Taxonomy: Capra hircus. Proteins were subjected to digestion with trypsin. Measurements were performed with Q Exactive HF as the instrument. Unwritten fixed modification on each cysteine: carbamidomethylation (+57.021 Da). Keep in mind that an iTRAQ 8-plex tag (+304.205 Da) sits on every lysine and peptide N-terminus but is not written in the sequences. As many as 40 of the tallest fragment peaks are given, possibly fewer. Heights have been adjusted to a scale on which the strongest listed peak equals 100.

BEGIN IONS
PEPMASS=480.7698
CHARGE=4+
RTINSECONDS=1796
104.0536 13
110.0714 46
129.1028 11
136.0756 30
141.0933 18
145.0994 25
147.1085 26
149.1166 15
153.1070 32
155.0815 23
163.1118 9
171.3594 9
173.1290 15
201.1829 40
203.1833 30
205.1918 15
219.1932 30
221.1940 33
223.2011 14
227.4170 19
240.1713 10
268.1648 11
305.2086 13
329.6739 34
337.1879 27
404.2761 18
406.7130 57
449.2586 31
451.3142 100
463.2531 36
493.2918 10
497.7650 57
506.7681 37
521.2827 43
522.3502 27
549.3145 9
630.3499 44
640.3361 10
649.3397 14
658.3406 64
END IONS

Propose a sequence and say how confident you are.
SEHPGLSIGDTAK (confidence 99%)

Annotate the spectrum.
  110.0714 H immonium
  155.0815 int. PG
  268.1648 int. PGL
  305.2086 tag ion
  329.6739 b3++
  406.7130 b5++
  451.3142 y1
  463.2531 b6++
  493.2918 a2
  497.7650 b7-H2O++
  506.7681 b7++
  521.2827 b2
  522.3502 y2
  630.3499 a3
  640.3361 b3-H2O
  658.3406 b3

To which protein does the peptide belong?
High mobility group protein B2 (HMGB2, A0A452E6V0), residues 115 to 127; it is shared, with other genes numbering 2.